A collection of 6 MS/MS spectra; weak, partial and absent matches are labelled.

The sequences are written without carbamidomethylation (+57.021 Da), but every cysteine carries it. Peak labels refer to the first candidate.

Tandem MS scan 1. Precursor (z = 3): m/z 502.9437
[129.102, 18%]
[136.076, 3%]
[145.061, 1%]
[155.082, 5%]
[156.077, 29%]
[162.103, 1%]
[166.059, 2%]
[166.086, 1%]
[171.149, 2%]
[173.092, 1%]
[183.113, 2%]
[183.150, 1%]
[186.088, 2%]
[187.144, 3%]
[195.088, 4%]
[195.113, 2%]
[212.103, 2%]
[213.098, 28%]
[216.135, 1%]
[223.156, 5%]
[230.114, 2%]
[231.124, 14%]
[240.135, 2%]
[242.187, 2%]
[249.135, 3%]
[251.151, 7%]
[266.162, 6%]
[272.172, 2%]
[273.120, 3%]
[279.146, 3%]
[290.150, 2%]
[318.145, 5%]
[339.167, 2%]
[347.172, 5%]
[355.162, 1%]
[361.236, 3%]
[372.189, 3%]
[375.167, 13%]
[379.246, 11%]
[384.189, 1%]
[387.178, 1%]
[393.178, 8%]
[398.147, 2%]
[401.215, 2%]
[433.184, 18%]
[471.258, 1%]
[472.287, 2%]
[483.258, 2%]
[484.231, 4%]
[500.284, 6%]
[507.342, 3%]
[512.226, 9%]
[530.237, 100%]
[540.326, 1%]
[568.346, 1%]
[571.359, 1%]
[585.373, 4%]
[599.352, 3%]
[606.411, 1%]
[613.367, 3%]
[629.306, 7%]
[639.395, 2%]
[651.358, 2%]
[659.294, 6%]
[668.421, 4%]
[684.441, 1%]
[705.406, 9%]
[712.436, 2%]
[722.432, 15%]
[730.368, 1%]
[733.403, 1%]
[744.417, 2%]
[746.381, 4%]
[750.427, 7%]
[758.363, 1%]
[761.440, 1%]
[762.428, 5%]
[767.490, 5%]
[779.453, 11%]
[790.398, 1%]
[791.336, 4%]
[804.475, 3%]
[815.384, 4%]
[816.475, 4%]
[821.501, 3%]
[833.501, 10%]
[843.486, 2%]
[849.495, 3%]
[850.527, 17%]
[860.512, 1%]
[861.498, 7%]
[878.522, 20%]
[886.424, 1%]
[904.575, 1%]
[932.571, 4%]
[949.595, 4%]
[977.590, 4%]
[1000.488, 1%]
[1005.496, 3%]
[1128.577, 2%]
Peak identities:
  156.08 y1+ +H
  213.10 y2+ +G
  433.18 y4+ +GY
  530.24 y5+ +P
  629.31 y6+ +V
  1000.49 y10+
  1128.58 y11+ +K
  266.16 b2+ +KH
  379.25 b3+ +L
  507.34 b4+ +K
  779.45 b7+ +SGQ
  878.52 b8+ +V
  977.59 b9+ +V
  195.09 y2-H2O+
  249.14 b2-NH3+
  361.24 b3-H2O+
  761.44 b7-H2O+
  762.43 b7-NH3+
  860.51 b8-H2O+
  861.50 b8-NH3+
  850.53 a8+
  949.60 a9+
  145.06 SG internal
  155.08 PG internal
  186.09 GQ internal
  216.14 KS internal
  223.16 HL-CO internal
  242.19 LK internal
  251.15 HL internal
  273.12 SGQ internal
  318.15 PGY internal
  372.19 SGQV internal
  375.17 PGYG internal
  401.22 KSGQ internal
  136.08 Imm-Y
Best match: KHLKSGQVVPGYGH
How sure: secure
Could also be: none close
Formula: C68H107N21O18
Calculated mass: 1505.8103 Da
Precursor error: -0.7 ppm
Species: Caenorhabditis elegans
Residues whose order the peaks leave open: K1-H2, S5-Q7, G11-Y12

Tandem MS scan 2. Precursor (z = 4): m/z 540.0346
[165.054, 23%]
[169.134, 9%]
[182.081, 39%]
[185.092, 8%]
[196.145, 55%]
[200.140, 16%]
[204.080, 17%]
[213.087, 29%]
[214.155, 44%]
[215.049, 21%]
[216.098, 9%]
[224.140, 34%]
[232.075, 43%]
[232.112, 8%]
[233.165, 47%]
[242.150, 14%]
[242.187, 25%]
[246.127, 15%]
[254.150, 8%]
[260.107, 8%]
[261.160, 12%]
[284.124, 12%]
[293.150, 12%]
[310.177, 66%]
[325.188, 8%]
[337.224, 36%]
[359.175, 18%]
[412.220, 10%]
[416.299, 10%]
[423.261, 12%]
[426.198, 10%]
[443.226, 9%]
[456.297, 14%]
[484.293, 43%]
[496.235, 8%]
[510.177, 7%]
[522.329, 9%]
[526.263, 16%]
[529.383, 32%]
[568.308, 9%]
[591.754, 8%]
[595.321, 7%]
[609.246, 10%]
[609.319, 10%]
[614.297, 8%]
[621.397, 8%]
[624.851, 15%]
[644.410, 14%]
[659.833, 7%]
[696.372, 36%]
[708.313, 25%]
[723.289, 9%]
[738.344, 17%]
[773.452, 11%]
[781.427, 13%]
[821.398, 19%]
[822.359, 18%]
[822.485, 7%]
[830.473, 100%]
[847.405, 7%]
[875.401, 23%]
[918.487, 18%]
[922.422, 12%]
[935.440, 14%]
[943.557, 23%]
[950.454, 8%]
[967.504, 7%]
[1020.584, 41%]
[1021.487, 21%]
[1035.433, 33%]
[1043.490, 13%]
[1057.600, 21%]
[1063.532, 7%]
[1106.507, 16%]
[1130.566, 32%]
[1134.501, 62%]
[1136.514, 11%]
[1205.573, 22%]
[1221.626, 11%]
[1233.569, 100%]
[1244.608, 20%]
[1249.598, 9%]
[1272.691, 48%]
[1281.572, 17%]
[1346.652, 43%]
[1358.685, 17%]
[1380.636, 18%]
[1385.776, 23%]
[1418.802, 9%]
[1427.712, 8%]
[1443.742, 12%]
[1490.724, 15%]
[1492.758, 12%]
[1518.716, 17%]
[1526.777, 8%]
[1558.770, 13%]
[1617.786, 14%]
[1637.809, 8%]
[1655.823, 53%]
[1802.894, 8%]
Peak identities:
  182.08 y1+ +Y
  310.18 y2+ +K
  423.26 y3+ +I
  522.33 y4+ +V
  621.40 y5+ +V
  781.43 y6+ +C
  918.49 y7+ +H
  1130.57 y9+ +PD
  1244.61 y10+ +N
  1443.74 y12+ +AK
  1558.77 y13+ +D
  1655.82 y14+ +P
  1802.89 y15+ +F
  242.15 b2+ +QI
  293.15 y2-NH3+
  614.30 y10-NH3++
  1637.81 y14-H2O+
  224.14 b2-H2O+
  337.22 b3-H2O+
  484.29 b4-H2O+
  696.37 b6-H2O+
  1221.63 b11-H2O+
  1358.69 b12-H2O+
  1518.72 b13-H2O+
  1617.79 b14-H2O+
  214.16 a2+
  284.12 PDA internal
  359.18 CVV internal
  412.22 PDAK internal
  496.24 HCVV internal
  510.18 PDHC internal
  526.26 PDAKN internal
  609.25 PDHCV internal
  708.31 PDHCVV internal
Best match: QILFPDAKNPDHCVVIKY
How sure: secure
Could also be: none close
Formula: C99H153N25O27S
Calculated mass: 2156.1088 Da
Precursor error: +0.2 ppm
Species: Caenorhabditis elegans
Residues whose order the peaks leave open: Q1-I2, A7-K8, P10-D11

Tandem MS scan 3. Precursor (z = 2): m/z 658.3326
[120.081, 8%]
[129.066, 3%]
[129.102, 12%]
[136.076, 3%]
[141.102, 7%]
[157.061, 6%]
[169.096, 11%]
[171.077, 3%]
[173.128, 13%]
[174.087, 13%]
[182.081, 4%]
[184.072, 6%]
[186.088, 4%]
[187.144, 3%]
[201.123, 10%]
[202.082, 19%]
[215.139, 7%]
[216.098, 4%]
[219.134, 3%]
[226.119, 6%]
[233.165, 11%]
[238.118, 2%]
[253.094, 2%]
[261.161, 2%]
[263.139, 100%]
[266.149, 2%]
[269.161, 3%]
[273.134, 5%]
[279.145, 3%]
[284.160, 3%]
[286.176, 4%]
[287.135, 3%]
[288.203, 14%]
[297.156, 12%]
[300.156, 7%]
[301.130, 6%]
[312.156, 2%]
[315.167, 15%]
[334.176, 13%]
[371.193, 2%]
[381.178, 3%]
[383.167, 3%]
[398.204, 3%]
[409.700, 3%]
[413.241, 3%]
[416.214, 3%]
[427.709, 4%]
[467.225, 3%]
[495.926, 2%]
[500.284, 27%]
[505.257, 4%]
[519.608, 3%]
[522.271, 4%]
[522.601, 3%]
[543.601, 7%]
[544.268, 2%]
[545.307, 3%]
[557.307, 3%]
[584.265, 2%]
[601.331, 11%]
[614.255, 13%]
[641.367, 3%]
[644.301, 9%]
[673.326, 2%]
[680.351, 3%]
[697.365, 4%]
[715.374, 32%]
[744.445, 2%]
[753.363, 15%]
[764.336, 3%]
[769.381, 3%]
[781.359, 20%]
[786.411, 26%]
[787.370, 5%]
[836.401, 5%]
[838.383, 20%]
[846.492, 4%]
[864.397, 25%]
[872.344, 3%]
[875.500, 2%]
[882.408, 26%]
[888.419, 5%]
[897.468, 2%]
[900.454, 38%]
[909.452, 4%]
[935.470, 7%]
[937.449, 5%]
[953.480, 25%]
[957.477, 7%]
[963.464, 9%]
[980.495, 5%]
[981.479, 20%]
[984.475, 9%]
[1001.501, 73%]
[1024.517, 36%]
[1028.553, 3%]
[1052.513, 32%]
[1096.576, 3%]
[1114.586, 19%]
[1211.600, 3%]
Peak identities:
  263.14 y2+ +PF
  334.18 y3+ +A
  644.30 b6+
  781.36 b7+ +H
  882.41 b8+ +T
  981.48 b9+ +V
  1052.51 b10+ +A
  169.10 b2-H2O+
  764.34 b7-NH3+
  864.40 b8-H2O+
  963.46 b9-H2O+
  753.36 a7+
  953.48 a9+
  1024.52 a10+
  120.08 Imm-F
Best match: VSADRDHTVAPF as its M+1 isotope
How sure: favoured
Could also be: none close

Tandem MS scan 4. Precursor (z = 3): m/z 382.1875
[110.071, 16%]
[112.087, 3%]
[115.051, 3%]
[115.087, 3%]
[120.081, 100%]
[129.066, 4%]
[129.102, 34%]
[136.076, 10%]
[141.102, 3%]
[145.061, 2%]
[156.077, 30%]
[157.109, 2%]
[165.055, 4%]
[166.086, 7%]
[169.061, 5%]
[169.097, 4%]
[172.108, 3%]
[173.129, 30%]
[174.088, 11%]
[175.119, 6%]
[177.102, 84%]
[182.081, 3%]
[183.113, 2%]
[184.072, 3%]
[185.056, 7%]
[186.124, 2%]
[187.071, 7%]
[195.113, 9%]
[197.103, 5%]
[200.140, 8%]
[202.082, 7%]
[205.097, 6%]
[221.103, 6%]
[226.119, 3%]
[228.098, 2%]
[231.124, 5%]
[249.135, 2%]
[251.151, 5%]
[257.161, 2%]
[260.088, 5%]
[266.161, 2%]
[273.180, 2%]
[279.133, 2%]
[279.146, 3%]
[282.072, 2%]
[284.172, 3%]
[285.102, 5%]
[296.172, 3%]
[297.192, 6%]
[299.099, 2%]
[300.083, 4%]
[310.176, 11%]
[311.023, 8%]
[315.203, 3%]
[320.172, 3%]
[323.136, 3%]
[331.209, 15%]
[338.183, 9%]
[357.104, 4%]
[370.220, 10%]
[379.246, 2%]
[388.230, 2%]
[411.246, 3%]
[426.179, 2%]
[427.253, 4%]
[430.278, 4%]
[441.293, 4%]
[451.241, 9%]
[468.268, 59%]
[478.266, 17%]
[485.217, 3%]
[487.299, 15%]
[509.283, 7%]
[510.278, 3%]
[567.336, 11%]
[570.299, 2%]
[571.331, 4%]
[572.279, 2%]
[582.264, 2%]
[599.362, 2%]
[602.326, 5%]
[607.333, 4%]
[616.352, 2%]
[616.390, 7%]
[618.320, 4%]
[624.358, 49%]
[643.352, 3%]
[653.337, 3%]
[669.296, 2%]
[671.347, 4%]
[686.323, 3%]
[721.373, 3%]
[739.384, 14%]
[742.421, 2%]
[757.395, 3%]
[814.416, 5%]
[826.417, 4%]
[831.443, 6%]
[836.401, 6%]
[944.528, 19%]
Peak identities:
  156.08 y1+ +H
  411.25 y3+ +RV
  468.27 y4+ +G
  567.34 y5+ +V
  284.17 y5++
  624.36 y6+ +G
  739.38 y7+ +D
  826.42 y8+ +S
  205.10 b2+ +GF
  451.24 y4-NH3+
  607.33 y6-NH3+
  721.37 y7-H2O+
  177.10 a2+
  174.09 NS-CO internal
  184.07 NS-H2O internal
  202.08 NS internal
  260.09 SDG internal
  370.22 GVGR internal
  110.07 Imm-H
  112.09 Imm-R-NH3
  120.08 Imm-F
Best match: GFNSDGVGRVH
How sure: secure
Could also be: none close
Formula: C48H73N17O16
Calculated mass: 1143.5421 Da
Precursor error: -1.3 ppm
Species: Caenorhabditis elegans
Residues whose order the peaks leave open: G1-F2, R9-V10

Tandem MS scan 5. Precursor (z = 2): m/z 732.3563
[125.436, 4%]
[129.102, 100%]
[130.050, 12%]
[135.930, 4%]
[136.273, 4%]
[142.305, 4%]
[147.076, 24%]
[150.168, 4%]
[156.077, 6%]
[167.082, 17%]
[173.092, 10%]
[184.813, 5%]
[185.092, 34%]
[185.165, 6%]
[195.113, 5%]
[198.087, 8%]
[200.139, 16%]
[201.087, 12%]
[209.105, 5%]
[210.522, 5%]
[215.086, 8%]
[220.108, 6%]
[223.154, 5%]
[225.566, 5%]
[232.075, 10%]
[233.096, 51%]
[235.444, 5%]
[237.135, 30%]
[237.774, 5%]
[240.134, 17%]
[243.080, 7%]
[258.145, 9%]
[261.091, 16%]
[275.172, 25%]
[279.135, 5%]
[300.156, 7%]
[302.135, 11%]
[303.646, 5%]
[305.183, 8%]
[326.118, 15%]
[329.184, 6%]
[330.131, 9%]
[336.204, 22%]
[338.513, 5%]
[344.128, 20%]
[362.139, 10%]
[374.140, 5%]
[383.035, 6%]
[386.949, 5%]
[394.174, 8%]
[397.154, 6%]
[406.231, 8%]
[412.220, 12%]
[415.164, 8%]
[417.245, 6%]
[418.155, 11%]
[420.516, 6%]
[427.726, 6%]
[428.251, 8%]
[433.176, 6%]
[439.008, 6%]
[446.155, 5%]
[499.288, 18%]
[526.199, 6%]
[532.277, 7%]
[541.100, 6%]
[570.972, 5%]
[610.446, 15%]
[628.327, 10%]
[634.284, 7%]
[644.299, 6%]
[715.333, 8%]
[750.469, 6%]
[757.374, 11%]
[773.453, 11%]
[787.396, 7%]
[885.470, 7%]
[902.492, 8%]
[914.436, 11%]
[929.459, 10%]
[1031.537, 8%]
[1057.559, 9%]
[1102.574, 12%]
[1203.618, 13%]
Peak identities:
  147.08 y1+ +Q
  275.17 y2+ +K
  417.25 y4+ +AA
  532.28 y5+ +D
  773.45 y7+ +KL
  902.49 y8+ +E
  1031.54 y9+ +E
  1102.57 y10+ +A
  1203.62 y11+ +T
  261.09 b2+ +EM
  362.14 b3+ +T
  433.18 b4+ +A
  130.05 y1-NH3+
  258.15 y2-NH3+
  329.18 y3-NH3+
  628.33 y6-NH3+
  885.47 y8-NH3+
  243.08 b2-H2O+
  344.13 b3-H2O+
  415.16 b4-H2O+
  914.44 b8-H2O+
  233.10 a2+
  300.16 LDA internal
  302.14 TAE internal
  330.13 AEE internal
  428.25 KLDA internal
Best match: EMTAEEKLDAAKQ
How sure: secure
Could also be: none close
Formula: C60H102N16O24S
Calculated mass: 1462.6974 Da
Precursor error: +0.5 ppm
Species: Caenorhabditis elegans
Residues whose order the peaks leave open: E1-M2, K7-L8

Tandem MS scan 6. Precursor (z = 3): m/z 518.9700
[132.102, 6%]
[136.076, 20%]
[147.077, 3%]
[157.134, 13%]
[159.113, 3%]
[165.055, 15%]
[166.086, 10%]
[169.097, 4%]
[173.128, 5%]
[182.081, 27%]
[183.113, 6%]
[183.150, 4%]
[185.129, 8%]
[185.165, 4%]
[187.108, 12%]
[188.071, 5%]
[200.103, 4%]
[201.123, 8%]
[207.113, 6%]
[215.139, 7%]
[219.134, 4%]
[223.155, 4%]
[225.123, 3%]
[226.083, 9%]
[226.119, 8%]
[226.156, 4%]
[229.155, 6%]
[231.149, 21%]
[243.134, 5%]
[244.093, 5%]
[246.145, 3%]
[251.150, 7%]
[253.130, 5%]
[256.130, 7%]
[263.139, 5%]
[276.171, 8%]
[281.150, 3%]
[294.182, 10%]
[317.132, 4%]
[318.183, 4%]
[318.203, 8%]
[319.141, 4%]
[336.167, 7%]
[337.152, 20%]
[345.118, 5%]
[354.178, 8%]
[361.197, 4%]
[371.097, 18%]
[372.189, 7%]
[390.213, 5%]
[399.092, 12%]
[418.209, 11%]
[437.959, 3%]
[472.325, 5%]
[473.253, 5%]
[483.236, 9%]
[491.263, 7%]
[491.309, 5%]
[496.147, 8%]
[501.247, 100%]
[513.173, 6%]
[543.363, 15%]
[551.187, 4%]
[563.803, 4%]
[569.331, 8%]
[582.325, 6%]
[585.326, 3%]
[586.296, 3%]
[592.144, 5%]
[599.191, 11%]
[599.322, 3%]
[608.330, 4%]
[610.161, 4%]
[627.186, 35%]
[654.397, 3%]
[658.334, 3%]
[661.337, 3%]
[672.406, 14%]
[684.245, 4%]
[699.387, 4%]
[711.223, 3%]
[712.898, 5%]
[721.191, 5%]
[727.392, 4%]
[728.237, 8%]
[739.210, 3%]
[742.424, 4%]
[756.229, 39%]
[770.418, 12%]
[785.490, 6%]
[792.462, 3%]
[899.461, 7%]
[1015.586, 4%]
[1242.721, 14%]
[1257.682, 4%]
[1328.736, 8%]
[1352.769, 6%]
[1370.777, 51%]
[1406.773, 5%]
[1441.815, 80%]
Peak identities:
  132.10 y1+ +L
  472.33 y4+ +ARL
  543.36 y5+ +A
  672.41 y6+ +E
  785.49 y7+ +I
  1015.59 y9+ +TE
  1242.72 y11+ +AR
  1370.78 y12+ +Q
  1441.82 y13+ +A
  185.13 b2+ +IA
  770.42 b7+
  654.40 y6-H2O+
  1352.77 y12-H2O+
  712.90 y13-NH3++
  1406.77 b13-NH3+
  157.13 a2+
  742.42 a7+
Best match: IAQARTEIEAARLL
How sure: secure
Could also be: none close
Formula: C67H119N21O21
Calculated mass: 1553.8889 Da
Precursor error: -0.5 ppm
Species: Caenorhabditis elegans
Residues whose order the peaks leave open: A4-R5, T6-E7, A11-L13

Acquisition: The sample comes from Caenorhabditis elegans. Proteins were subjected to digestion with chymotrypsin.